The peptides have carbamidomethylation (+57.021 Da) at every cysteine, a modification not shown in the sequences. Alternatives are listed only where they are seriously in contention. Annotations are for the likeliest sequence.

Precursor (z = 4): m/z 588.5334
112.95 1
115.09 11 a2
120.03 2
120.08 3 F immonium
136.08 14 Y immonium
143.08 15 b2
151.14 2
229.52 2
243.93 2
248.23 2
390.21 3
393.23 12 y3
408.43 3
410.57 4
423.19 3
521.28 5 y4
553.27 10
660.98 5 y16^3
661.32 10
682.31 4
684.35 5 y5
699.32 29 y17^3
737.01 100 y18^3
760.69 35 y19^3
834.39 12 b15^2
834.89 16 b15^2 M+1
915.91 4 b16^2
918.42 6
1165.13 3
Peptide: AALDEERPGRQEDAEYQAFR [90%]
Mods: none; Molecular formula: C99H151N31O36; Calculated monoisotopic mass: 2350.0938 Da; Precursor error: +4.5 ppm; Share of listed intensity explained: 82%; Protein: Zinc finger CCCH-type with G patch domain-containing protein (ZGPAT, Q8N5A5); Precursor neutral mass: 2350.104 Da

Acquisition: The sample comes from Homo sapiens. The experiment used HCD for fragmentation.